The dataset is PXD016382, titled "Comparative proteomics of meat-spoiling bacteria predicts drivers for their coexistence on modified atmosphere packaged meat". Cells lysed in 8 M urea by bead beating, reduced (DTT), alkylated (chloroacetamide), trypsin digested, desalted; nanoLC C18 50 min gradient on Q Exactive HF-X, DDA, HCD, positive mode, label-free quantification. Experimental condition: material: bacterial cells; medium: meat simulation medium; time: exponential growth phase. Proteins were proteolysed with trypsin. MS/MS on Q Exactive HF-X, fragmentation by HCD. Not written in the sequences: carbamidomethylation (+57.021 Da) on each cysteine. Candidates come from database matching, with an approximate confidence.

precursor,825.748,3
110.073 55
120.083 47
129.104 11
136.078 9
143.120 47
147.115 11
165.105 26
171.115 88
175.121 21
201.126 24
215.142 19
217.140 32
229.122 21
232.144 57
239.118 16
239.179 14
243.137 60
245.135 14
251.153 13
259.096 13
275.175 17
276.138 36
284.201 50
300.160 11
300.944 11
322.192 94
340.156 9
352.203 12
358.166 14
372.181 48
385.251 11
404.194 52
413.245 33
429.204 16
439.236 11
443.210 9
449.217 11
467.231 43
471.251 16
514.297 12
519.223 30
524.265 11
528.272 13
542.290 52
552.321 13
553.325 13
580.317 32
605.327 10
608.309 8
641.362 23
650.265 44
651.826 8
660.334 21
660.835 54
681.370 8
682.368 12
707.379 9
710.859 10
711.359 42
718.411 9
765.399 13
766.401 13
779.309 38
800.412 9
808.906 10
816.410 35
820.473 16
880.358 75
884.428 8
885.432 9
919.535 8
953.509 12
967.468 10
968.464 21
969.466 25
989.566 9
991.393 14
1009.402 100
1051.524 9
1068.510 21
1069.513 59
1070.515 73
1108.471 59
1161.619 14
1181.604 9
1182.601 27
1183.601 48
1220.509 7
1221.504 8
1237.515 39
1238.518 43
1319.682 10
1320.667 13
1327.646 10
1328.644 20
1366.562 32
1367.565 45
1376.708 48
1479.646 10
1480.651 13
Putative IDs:
  MLENEMSKEEPTHVLVAFDAGK - 90%
PTMs: none
Chemical formula: C107H171N27O36S2
Intensity explained: 9%
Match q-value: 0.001
Protein match: DNA polymerase I (polA, A0AAW8R8W9)
Fragment ions:
mz,ion
110.07,H immonium
120.08,F immonium
129.10,y1-H2O
147.12,y1
217.14,a2
245.14,b2
275.18,y3
608.31,y6
707.38,y7
820.47,y8
919.54,y9
1051.52,y19^2+
Probably mixed in: DITHLTSDQLSDFR, 2+, precursor 824.41. Ions: y1 175.12, b2 229.12, y2 322.19, b4 467.23, b5 580.32, y6 765.40, y9 1068.51